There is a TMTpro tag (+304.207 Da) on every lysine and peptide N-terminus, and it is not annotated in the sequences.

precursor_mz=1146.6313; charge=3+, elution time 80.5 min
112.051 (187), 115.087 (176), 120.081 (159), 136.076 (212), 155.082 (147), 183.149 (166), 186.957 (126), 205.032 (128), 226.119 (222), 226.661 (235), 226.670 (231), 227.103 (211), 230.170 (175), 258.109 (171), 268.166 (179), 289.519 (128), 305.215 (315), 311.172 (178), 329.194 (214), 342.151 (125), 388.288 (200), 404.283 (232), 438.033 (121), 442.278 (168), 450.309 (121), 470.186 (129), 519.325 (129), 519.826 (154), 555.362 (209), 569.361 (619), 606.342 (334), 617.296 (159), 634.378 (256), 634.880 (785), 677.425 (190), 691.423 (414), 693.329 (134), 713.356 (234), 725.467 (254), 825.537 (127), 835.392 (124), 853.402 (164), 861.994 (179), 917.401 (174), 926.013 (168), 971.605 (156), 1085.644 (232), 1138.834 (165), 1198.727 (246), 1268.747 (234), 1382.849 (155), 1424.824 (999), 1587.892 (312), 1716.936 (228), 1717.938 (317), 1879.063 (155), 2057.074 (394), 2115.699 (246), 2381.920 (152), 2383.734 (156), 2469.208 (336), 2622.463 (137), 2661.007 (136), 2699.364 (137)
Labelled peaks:
329.194  y3
442.278  y4
555.362  y5
725.467  y7
971.605  y9
1085.644  y10
1198.727  y11
1424.824  y13
1587.892  y14
1716.936  y15
2057.074  y18
404.283  b1
606.342  b3
519.826  b4²⁺
569.361  b5²⁺
1268.747  b6
634.880  b6²⁺
691.423  b7²⁺
926.013  b11²⁺
155.082  int(GP)
226.119  int(PQ)
227.103  int(PE)
268.166  int(IGP)
470.186  int(PQDE)
120.081  imm F
136.076  imm Y
305.215  cleaved tag
1717.938  y15 isotope
Suggested sequence: VSDKVMIPQDEYPEINFVGLLIGPR 0.99
PTMs: only the fixed ones
Molecular formula: C145[13C]14H255N33[15N]4O44S
Error: -6.0 ppm
Species: Homo sapiens
Order not shown by the fragments: S2-D3, P8-D10, P13-E14, F17-V18, G19-L20, G23-R25

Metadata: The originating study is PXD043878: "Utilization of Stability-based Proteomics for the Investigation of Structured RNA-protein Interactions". Taxonomy: Homo sapiens. Conditions of this sample: strain: LNCaP; material: nuclear lysate. Digestion enzyme: trypsin. The instrument in this experiment was Orbitrap Exploris 480; ions were fragmented by HCD.